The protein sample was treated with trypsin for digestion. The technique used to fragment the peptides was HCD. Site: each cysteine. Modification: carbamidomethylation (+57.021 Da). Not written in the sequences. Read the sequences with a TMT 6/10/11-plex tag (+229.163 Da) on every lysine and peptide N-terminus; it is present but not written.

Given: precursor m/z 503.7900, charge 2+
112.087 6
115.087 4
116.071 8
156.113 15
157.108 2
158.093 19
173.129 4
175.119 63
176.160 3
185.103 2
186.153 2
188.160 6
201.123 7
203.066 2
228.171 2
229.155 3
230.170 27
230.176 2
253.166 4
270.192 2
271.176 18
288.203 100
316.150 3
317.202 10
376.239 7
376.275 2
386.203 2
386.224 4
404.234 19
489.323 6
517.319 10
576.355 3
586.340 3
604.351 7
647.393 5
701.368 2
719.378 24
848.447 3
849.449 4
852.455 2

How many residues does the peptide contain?
7 amino acid residues.

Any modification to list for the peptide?
Negative.

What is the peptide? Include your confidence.
SSLSDLR
Confidence in the match: almost certain, 99%

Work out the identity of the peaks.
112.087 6 Imm-R-NH3
115.087 4 unknown
116.071 8 unknown
156.113 15 unknown
157.108 2 y1-H2O
158.093 19 y1-NH3
173.129 4 internal SL-CO
175.119 63 y1
176.160 3 unknown
185.103 2 unknown
186.153 2 unknown
188.160 6 unknown
201.123 7 internal SL
203.066 2 internal SD
228.171 2 unknown
229.155 3 unknown
230.170 27 cleaved tag
230.176 2 unknown
253.166 4 unknown
270.192 2 y2-H2O
271.176 18 y2-NH3
288.203 100 y2
316.150 3 internal LSD
317.202 10 b1
376.239 7 a2
376.275 2 unknown
386.203 2 y3-NH3
386.224 4 b2-H2O
404.234 19 b2
489.323 6 a3
517.319 10 b3
576.355 3 a4
586.340 3 b4-H2O
604.351 7 b4
647.393 5 unknown
701.368 2 b5-H2O
719.378 24 b5
848.447 3 unknown
849.449 4 unknown
852.455 2 unknown

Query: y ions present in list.
y1 and y2.